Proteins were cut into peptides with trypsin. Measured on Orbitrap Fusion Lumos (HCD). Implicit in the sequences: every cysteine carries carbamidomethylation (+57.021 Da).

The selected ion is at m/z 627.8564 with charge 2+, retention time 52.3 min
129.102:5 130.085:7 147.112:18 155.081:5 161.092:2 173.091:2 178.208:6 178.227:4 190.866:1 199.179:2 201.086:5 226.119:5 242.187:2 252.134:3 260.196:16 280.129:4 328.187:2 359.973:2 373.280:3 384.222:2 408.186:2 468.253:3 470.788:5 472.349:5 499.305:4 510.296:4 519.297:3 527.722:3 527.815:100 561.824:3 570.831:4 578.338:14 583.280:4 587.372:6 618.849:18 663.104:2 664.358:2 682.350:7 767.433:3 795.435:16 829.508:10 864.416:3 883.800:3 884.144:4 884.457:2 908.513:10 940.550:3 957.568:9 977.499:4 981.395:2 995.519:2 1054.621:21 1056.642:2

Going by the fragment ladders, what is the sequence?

The precursor is at m/z 627.8564, its charge is 2+, and its neutral mass is 1253.698 Da.

Series: y; read from: C-terminus; start: water plus a proton (19.018):
y1 147.112: +128.094 = K
y2 260.196: +113.084 = L/I
y3 373.280: +113.084 = L/I
y4 472.349: +99.069 = V
y5 587.372: +115.023 = D
y? 829.508: +242.136 = a gap (could be E + L/I, or K + N, in either order)
y? 957.568: +128.060 = Q
y? 1054.621: +97.053 = P
From the last y ion to the intact peptide (MH+): 200.08 = a gap (could be A + E, in either order)

b series read N-terminus first; origin at a proton (1.007):
b2 201.086: +200.079 = a gap (could be A + E, in either order)
b? 995.519: +794.433 = a gap (residues unknown)
Remaining mass between the last b ion and MH+ - H2O: 241.18 = a gap (could be K + L/I, in either order)

Result: {200.079}PQ{242.136}DVLLK, incomplete where a mass is shown. L = Leu or Ile.

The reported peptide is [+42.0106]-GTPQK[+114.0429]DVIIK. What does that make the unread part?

200.079: [+42.0106]-GT, 200.080 by calculation
242.136: K[+114.0429], 242.138 by calculation
Calculated mass 1253.698 Da; observed 1253.698 Da.

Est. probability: 0.99
Peak labels: y1 = 147.112, y2 = 260.196, y3 = 373.280, y4 = 472.349, y5 = 587.372, y6 = 829.508, y7 = 957.568, y8 = 1054.621, y8(2+) = 527.815, y9(2+) = 578.338, b2 = 201.086, b8 = 995.519, y1-18 = 129.102, y1-17 = 130.085, y2-18 = 242.187, y7-17 = 940.550, y8-17(2+) = 519.297, b3-18 = 280.129, b4-18 = 408.186, b7-18 = 864.416, b8-18 = 977.499, a2 = 173.091, precursor-18(2+) = 618.849, PQ internal = 226.119, DVI internal = 328.187, PQK[+114.0429] internal = 468.253, PQK[+114.0429]D internal = 583.280, PQK[+114.0429]DV internal = 682.350, PQK[+114.0429]DVI internal = 795.435